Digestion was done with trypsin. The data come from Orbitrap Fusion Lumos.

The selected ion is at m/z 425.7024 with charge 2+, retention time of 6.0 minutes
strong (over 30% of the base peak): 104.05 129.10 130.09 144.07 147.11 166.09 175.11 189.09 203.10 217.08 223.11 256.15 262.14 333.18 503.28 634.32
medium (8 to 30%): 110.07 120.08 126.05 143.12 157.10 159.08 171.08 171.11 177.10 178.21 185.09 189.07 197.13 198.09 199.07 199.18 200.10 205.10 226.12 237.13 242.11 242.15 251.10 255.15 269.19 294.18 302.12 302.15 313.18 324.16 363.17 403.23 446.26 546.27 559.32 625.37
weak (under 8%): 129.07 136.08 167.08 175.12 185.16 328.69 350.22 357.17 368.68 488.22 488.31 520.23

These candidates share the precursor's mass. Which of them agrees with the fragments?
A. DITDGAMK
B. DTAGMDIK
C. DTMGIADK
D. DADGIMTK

Choose C, DTMGIADK. b and y ions with a match: 1 for A, 3 for B, 7 for C and 1 for D.

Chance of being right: 0.99
Peak annotations: y_5 503.28, a_2 189.09, y_3 333.18, y_6 634.32, y_1 147.11, y_2 262.14, y_1-NH3 130.09, y_1-H2O 129.10, imm(M) 104.05, b_2 217.08, b_2-H2O 199.07, internal MGI 302.15, internal GIA 242.15, y_4 446.26, internal GIAD 357.17